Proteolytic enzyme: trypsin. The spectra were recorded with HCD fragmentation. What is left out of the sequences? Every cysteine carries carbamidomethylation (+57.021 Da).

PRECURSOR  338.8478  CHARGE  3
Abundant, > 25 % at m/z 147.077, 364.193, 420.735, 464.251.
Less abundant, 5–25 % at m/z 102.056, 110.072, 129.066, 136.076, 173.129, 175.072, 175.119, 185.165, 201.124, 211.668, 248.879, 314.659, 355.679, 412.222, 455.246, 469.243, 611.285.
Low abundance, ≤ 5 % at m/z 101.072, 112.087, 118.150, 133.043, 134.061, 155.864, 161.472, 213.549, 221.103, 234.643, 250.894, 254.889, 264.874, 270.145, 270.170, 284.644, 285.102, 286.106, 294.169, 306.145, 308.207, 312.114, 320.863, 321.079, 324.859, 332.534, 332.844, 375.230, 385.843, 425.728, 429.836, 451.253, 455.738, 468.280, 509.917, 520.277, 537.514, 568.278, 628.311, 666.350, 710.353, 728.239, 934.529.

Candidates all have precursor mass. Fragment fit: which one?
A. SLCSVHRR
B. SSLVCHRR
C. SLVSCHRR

B, SSLVCHRR. Matching the b and y ions to the spectrum gives 5 for A, 9 for B and 7 for C.

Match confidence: very high, 99%
Annotation: {"110.072": "imm. H", "112.087": "imm. R-NH3", "133.043": "imm. C(cam)", "147.077": "a2", "173.129": "internal-SL-CO", "175.072": "b2", "175.119": "y1", "201.124": "internal-SL", "234.643": "y3++", "270.145": "b3-H2O", "294.169": "internal-HR", "306.145": "y4-NH3++", "314.659": "y4++", "332.844": "parent-H2O+++", "355.679": "y5-NH3++", "364.193": "y5++", "412.222": "y6-NH3++", "420.735": "y6++", "451.253": "y3-NH3", "455.246": "y7-H2O++", "455.738": "y7-NH3++", "464.251": "y7++", "468.280": "y3", "611.285": "y4-NH3", "628.311": "y4", "710.353": "y5-NH3"}